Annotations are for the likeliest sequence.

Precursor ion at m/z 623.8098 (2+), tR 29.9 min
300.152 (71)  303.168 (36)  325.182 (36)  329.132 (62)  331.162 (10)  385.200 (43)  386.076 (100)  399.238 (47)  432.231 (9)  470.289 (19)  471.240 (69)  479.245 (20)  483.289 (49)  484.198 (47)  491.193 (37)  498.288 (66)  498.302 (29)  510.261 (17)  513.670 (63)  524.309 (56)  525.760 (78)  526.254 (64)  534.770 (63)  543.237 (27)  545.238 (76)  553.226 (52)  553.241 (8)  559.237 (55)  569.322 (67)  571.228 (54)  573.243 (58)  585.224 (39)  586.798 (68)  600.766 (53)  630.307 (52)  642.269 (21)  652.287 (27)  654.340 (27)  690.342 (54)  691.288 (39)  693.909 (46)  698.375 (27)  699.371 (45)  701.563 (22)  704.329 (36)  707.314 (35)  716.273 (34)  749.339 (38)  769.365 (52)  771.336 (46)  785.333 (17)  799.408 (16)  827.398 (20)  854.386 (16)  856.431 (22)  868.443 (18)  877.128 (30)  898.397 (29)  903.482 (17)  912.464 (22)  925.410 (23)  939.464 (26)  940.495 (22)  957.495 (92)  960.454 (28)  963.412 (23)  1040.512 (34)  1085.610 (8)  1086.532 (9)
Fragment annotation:
498.288: b5
569.322: b6
698.375: b7
749.339: y8
799.408: b8
856.431: b9
939.464: b10-H2O
957.495: b10
963.412: y10
1086.532: b11
Top candidate: AVLDVAETGTEAA (good)
Molecular formula: C52H87N13O22
Mass error: -3.1 ppm
Measured neutral mass: 1245.605 Da
Termini: one end was not made by the enzyme
Order taken from the database: A1-L3, D4-V5

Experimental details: The biological material was derived from Mus musculus. Conditions of this sample: health: AL amyloidosis; material: heart; extract: purified amyloid fibrils. Cleaved with trypsin. Recorded on timsTOF Pro 2.